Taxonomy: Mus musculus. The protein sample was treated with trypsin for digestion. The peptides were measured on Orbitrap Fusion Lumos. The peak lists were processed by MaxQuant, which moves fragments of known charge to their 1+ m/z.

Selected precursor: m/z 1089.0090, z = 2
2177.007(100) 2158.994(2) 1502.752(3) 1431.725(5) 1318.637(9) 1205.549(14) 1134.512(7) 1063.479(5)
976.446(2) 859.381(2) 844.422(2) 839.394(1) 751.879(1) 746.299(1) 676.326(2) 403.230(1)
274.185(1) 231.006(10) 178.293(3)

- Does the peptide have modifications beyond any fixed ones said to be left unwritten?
  No, nothing to report.

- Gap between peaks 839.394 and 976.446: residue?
  The spacing of 137.052 matches histidine (H), whose residue mass is 137.059.

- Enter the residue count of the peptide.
  Residues: 21.

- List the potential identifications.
  1. SADESGQALLAASHYASDEVR, probability 99%

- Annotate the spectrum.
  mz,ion
274.185,y(2)
403.230,y(3)
676.326,y(6)
839.394,y(7)
976.446,y(8)
1063.479,y(9)
1134.512,y(10)
1205.549,y(11)
1318.637,y(12)
1431.725,y(13)
1502.752,y(14)
751.879,y(14)²⁺
844.422,y(16)²⁺
746.299,b(8)
859.381,b(9)
2177.007,parent

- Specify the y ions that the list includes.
  y2, y3, y6, y7, y8, y9, y10, y11, y12, y13, y14 and y16.